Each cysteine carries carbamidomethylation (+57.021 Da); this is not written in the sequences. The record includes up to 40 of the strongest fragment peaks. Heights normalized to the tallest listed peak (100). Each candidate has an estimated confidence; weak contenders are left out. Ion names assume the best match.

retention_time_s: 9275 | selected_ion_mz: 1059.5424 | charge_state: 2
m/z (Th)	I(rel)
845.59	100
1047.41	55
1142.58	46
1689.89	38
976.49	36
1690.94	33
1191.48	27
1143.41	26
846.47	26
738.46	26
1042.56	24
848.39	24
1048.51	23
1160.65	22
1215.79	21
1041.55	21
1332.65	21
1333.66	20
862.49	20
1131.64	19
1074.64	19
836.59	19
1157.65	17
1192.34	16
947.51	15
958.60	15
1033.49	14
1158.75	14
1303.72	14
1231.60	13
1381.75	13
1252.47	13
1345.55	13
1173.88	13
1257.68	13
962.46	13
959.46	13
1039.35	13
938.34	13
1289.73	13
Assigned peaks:
848.39  y7
976.49  y8
1047.41  y9
1160.65  y10
1231.60  y11
1332.65  y12
1689.89  y15
845.59  y15++
1142.58  b11
836.59  y15-H2O++
958.60  b9 or y17++
1048.51  y9 iso1
1143.41  b11 iso1
1333.66  y12 iso1
1690.94  y15 iso1
Best hit: SDLIPLFTALAQDEQDSVR
Assignment confidence: high
PTMs: none
Chemical formula: C92H148N24O33
Theoretical neutral mass: 2117.0641 Da
Mass error: +2.9 ppm
Share of listed intensity explained: 54%
Stretches of unproven order: S1-I4, P5-F7, D13-R19

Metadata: The sample material stems from Magallana gigas. For digestion, trypsin was used. Fragmentation mode: CID. Fragments were measured at unit resolution, so match them within 0.5 m/z.